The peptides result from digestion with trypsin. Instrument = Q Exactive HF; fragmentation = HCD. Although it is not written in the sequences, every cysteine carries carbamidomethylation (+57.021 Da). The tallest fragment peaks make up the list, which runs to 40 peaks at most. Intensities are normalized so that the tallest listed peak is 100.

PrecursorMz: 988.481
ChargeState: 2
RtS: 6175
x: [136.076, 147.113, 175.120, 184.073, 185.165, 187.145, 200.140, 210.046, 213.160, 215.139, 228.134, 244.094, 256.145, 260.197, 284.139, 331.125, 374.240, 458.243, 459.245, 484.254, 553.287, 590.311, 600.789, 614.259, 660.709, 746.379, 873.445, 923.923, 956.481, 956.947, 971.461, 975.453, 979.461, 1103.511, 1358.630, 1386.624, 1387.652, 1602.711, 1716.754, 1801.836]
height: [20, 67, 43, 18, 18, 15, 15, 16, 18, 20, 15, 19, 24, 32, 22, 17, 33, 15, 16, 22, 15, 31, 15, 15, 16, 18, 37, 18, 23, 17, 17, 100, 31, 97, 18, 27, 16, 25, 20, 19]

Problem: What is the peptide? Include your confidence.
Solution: EIRFAENDQPWSENIK (high, 99%)

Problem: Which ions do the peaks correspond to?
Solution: 975.453 is b8, 1103.511 is b9, 147.113 is y1, 873.445 is y7, 374.240 is y3, 260.197 is y2, 979.461 is prec-H2O(2+), 590.311 is y5, 1386.624 is b11, 1602.711 is b13, 256.145 is internal PW-CO, 284.139 is internal PW, 215.139 is a2, 1716.754 is b14, 244.094 is internal EN, 746.379 is b6, 331.125 is internal SEN, 228.134 is internal NI, 600.789 is b10(2+), 200.140 is internal NI-CO, 614.259 is internal PWSEN

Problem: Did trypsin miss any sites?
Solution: Cleavage was missed after R3, for a total of 1.